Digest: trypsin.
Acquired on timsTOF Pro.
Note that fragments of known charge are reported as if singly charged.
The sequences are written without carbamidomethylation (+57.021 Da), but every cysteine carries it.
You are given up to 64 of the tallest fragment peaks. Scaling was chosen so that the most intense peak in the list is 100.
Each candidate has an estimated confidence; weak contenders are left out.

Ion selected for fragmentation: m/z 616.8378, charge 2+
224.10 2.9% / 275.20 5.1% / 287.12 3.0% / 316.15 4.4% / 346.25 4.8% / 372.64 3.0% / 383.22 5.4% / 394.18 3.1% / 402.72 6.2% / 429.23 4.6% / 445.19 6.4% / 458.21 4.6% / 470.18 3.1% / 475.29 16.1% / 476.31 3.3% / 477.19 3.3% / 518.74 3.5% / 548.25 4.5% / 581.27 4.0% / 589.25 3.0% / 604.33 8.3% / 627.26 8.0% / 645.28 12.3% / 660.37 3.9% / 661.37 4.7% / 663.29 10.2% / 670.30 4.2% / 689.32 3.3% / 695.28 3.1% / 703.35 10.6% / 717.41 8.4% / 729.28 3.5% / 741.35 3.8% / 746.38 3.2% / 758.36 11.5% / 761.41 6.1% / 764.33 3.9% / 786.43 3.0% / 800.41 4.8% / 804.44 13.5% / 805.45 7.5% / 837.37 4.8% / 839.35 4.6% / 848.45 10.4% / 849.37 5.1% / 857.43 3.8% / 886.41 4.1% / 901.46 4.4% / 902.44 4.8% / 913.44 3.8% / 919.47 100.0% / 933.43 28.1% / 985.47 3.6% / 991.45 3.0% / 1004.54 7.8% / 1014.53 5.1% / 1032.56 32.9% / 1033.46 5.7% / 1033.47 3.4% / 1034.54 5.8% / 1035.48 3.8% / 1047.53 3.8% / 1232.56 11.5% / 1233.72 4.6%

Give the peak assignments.
- internal LN(deam)S, 316.15
- y7^2, 402.72
- b4, 429.23
- y4, 475.29
- y5, 604.33
- y6, 717.41
- b7-NH3, 741.35
- y7-H2O, 786.43
- y7, 804.44
- y8-H2O, 901.46
- y8-NH3, 902.44
- y8, 919.47
- y9-H2O, 1014.53
- y9, 1032.56

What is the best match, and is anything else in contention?
SLLN(deam)SLEEAKK - 99%

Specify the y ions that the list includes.
y4, y5, y6, y7, y8 and y9.

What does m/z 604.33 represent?
m/z 604.33 is identified as y5, representing the last 5 residues (EEAKK), charge 1+.

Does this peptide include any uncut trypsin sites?
1; cleavage was missed after K10.